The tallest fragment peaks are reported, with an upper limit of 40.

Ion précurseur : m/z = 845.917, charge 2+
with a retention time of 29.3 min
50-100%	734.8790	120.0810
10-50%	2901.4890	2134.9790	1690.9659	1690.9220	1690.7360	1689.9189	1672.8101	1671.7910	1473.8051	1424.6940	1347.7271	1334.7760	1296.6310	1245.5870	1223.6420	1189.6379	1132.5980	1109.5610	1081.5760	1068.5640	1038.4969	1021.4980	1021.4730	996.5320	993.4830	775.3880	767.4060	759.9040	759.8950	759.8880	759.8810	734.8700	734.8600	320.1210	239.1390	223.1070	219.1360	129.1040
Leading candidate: GDFFRATSRLTTDFG
Match probability: 0.90
Monoisotopic mass: 1689.8111 Da; Bonds covered: 4 of 14; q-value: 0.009; From protein: Transferrin receptor protein 1 (TFRC, P02786); Taxon: Homo sapiens; Precursor neutral mass: 1689.819 Da
Fragment matches: 120.0810: F immonium, 223.1070: y2, 320.1210: b3, 734.8600: b13²⁺, 759.8880: y13²⁺, 1021.4730: b9-NH3, 1038.4969: b9

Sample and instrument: Organism of origin: Homo sapiens. Recorded for this sample: run type: fraction series; strain: IHW09043; material: HLA-homozygous B lymphoblastoid cells; medium: RPMI with 15% fetal bovine serum and sodium pyruvate; extract: HLA-DQ-bound peptides (SPVL3 antibody affinity eluate); fraction: RP-HPLC fraction 23. Protease: none. The instrument was TripleTOF 5600.